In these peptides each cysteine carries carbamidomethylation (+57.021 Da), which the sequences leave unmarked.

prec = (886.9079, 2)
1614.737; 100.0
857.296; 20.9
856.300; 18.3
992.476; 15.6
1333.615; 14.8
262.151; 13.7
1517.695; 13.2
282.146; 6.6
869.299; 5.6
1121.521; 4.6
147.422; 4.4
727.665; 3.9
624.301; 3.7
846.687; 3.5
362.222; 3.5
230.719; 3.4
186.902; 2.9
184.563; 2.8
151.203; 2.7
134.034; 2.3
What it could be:
1. SAPPSPDEPGQAVYDSR, 0.90
PTMs: none
Elemental formula: C75H113N21O29
Mass error: -0.0 ppm
Cleavages seen: 6 of 16
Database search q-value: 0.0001
Neutral mass: 1771.801 Da
Residues the ladder does not order: S1-A2, P4-S5, P6-D7, P9-D15, S16-R17
Peak labels:
mz,ion
262.151,y2
992.476,y9
1121.521,y10
1333.615,y12
1517.695,y14
1614.737,y15
282.146,internal PPS

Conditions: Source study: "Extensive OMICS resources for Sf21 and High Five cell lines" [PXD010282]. The study's record names Spodoptera frugiperda and Trichoplusia ni. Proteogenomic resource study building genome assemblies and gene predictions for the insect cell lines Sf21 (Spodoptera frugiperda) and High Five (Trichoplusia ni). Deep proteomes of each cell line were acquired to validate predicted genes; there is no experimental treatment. Conditions of this sample: strain: High Five; material: cells; extract: tryptic peptides, high pH reversed-phase prefractionated; method: MaxQuant Andromeda peak list, HCD FTMS. enzyme=trypsin. Fragment m/z values are singly charged equivalents where a charge could be assigned, and as recorded otherwise.